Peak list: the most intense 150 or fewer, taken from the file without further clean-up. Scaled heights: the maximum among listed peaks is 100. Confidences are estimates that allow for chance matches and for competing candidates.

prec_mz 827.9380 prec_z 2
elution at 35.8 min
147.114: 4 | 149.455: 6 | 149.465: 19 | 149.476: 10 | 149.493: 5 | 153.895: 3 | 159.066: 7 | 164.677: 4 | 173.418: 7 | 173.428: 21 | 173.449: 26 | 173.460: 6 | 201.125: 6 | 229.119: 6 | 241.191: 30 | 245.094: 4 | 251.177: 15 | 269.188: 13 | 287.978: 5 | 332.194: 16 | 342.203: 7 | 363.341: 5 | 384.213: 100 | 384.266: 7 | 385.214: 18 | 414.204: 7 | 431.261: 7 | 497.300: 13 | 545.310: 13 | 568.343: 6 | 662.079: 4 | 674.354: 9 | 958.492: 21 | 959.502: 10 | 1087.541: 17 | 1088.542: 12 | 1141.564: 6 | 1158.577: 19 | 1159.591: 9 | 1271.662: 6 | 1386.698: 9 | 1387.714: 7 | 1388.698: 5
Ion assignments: 147.114 [y1], 201.125 [y2-NH3], 229.119 [internal LD], 241.191 [a2], 251.177 [b2-H2O], 269.188 [b2], 332.194 [y3], 342.203 [internal LDL], 384.213 [b3], 385.214 [b3 iso1], 414.204 [internal EGNL], 431.261 [y4], 497.300 [b4], 545.310 [y5], 568.343 [b5], 674.354 [y6], 958.492 [y9], 959.502 [y9 iso1], 1087.541 [y10], 1088.542 [y10 iso1], 1141.564 [y11-NH3], 1158.577 [y11], 1271.662 [y12], 1386.698 [y13]
Putative IDs: {"[Acetyl]-ILDLAEGNLENVNAK": "probable, 85%", "other": "unlikely, 15%"}
Mods: acetylation on the N-terminus; Molecular formula: C71H119N19O26; Calculated mass: 1653.8574 Da; Matched intensity: 70%; Backbone bonds with an ion: 10 of 14; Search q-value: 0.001; Protein: Glucokinase, ROK family (CD630_24590, Q182E6); Species: Clostridioides difficile

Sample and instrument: Sample source (organism): Clostridioides difficile 630. Bait RNAs coupled to adaptor-biotin streptavidin Dynabeads M-270; lysate applied, washed, eluted with LDS sample buffer; LC-MS/MS on Orbitrap Fusion. Recorded for this sample: strain: 630; material: cell lysate; extract: RNA-bait pull-down eluate (streptavidin beads). Cleavage enzyme: trypsin. Instrument = Orbitrap Fusion; fragmentation = HCD.